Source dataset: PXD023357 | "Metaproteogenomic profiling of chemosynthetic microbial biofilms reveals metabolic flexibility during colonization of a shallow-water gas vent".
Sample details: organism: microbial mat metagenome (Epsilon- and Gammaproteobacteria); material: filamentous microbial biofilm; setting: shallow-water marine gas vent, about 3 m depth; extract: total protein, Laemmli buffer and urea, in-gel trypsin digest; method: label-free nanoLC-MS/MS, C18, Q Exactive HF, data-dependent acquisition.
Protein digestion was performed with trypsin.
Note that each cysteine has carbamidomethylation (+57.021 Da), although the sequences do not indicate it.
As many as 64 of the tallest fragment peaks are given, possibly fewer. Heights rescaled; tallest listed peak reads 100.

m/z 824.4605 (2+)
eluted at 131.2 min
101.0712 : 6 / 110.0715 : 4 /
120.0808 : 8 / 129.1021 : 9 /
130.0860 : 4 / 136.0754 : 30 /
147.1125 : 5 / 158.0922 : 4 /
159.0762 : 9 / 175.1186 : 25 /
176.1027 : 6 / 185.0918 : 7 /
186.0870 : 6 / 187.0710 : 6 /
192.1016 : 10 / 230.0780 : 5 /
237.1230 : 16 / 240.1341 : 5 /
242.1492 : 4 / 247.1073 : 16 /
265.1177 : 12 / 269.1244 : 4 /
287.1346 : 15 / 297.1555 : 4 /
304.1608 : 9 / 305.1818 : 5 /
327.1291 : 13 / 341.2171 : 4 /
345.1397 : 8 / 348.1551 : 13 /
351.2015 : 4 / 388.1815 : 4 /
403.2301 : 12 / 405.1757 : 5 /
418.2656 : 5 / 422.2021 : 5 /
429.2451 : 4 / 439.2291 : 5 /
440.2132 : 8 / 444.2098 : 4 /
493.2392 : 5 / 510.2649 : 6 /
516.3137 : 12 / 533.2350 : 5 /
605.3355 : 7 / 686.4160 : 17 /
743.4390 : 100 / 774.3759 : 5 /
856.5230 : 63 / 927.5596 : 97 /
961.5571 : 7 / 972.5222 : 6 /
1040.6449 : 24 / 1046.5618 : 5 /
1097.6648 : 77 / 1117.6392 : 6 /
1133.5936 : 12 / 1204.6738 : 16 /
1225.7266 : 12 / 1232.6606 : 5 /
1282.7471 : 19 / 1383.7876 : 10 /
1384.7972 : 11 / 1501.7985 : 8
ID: YTTGQGLAIGGIIVER
Match confidence: high, 99%
Chemical formula: C73H122N20O23 | Calculated monoisotopic mass: 1646.8992 Da | Error: +4.4 ppm | Intensity explained: 75% | Backbone bonds with an ion: 13 of 15 | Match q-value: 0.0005 | Measured neutral mass: 1646.906 Da
What each peak is:
- y1, 175.1186
- y2, 304.1608
- y3, 403.2301
- y4, 516.3137
- y6, 686.4160
- y7, 743.4390
- y8, 856.5230
- y9, 927.5596
- y10, 1040.6449
- y11, 1097.6648
- y12, 1225.7266
- y13, 1282.7471
- y14, 1383.7876
- b2, 265.1177
- y1-NH3, 158.0922
- y2-NH3, 287.1346
- b2-H2O, 247.1073
- b3-H2O, 348.1551
- b4-H2O, 405.1757
- b5-H2O, 533.2350
- b8-H2O, 774.3759
- a2, 237.1230
- internal TG, 159.0762
- internal GQ, 186.0870
- internal GLA, 242.1492
- internal IGGI, 341.2171
- internal TTGQ, 388.1815
- imm(Q), 101.0712
- imm(Y), 136.0754
- y14 iso1, 1384.7972